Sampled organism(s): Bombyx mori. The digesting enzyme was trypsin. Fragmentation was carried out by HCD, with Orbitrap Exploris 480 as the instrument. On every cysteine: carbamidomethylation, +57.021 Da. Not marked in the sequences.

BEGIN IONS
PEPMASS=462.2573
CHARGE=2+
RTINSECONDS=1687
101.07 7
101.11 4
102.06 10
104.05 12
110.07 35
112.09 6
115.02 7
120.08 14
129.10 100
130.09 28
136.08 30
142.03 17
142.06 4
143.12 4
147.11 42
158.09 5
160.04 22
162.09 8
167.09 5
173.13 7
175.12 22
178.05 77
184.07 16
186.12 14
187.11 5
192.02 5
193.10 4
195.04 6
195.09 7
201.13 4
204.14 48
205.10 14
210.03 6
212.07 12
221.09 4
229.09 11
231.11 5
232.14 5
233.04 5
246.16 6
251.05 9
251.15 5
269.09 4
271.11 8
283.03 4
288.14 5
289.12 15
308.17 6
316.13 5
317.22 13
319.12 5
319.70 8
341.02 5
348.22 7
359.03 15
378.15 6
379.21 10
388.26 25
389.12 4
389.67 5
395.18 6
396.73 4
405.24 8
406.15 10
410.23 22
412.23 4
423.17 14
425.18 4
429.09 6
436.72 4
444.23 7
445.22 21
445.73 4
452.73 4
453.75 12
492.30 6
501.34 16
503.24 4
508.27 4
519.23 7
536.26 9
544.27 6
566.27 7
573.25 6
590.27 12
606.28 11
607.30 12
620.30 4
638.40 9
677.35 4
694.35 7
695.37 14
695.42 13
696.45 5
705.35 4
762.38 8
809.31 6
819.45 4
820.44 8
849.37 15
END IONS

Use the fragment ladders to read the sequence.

A neutral mass of 922.500 Da follows from the precursor at m/z 462.2573 with charge 2+.

y ions in order from the C-terminus, measured from water plus a proton (19.018):
y1 147.11: +128.09 = K
y2 204.14: +57.03 = G
y3 317.22: +113.08 = L/I
y4 388.26: +71.04 = A
y5 501.34: +113.08 = L/I
y6 638.40: +137.06 = H
y7 695.42: +57.02 = G
Subtract the last y ion from the whole peptide (MH+): 228.09 = a gap that may be M + P, or N + N (this step gives no order)

Reading the b ions from the N-terminus, with a proton (1.007) as the start:
b2 229.09: +228.08 = a gap that may be M + P, or N + N (this step gives no order)
b4 423.17: +194.08 = a gap that may be G + H (this step gives no order)
b5 536.26: +113.09 = L/I
b6 607.30: +71.04 = A
From the end of the b ladder to the whole peptide (MH+, less water): 298.20 = a gap, left open

Together the steps give {228.08}GHLALGK, with each open stretch written as its mass. Any L could be I.

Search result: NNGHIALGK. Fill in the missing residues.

NN weighs 228.086, for the gap of 228.08.
Peptide mass: 922.498 Da (calculated).

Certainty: almost certain, 99%
Peaks accounted for: y1-H2O = 129.10, y2 = 204.14, y1 = 147.11, H immonium = 110.07, y1-NH3 = 130.09, y4 = 388.26, y5 = 501.34, b4 = 423.17, y2-H2O = 186.12, y3 = 317.22, y7 = 695.42, b6 = 607.30, b2-NH3 = 212.07, b6-NH3 = 590.27, b2 = 229.09, internal GHIA = 379.21, b4-NH3 = 406.15, b5 = 536.26, y6 = 638.40, y8^2+ = 405.24, y6^2+ = 319.70, b5-NH3 = 519.23, y7^2+ = 348.22, a4 = 395.18, internal GHI = 308.17, y2-NH3 = 187.11, y8-NH3^2+ = 396.73, a5 = 508.27, K immonium = 101.11, b3-NH3 = 269.09